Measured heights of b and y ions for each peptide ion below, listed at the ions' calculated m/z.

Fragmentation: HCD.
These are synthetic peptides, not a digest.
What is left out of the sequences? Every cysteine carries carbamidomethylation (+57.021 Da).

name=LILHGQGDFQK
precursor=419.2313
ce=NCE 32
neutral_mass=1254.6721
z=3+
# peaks
147.11,250 = y1+ | 227.18,110 = b2+
275.17,80 = y2+ | 422.24,230 = y3+
458.72,1000 = y8++ | 515.26,200 = y9++
537.27,30 = y4+ | 571.80,90 = y10++
594.29,150 = y5+ | 722.35,100 = y6+
779.37,780 = y7+ | 834.45,40 = b8+
916.43,160 = y8+ | 1029.51,10 = y9+

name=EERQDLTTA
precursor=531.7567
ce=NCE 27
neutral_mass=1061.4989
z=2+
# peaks
191.10,940 = y2+ | 259.09,40 = b2+
292.15,120 = y3+ | 386.19,80 = b6++
436.71,110 = b7++ | 487.23,100 = b8++
658.28,280 = b5+ | 771.36,580 = b6+
872.41,1000 = b7+ | 973.46,60 = b8+

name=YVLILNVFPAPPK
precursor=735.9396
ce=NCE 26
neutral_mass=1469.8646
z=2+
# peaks
244.17,70 = y2+ | 263.14,800 = b2+
341.22,680 = y3+ | 376.22,920 = b3+
489.31,480 = b4+ | 491.79,60 = y9++
509.31,390 = y5+ | 602.39,150 = b5+
604.87,60 = y11++ | 656.38,310 = y6+
755.45,500 = y7+ | 869.49,930 = y8+
982.57,1000 = y9+ | 1095.66,360 = y10+
1130.66,60 = b10+ | 1208.74,470 = y11+

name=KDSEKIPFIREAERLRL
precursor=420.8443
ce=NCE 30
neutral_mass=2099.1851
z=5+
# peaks
132.10,30 = y1+ | 379.24,20 = y6++
434.93,30 = y10+++ | 460.20,20 = b4+
467.28,1000 = y11+++ | 504.97,80 = y12+++
547.67,20 = y13+++ | 588.30,50 = b5+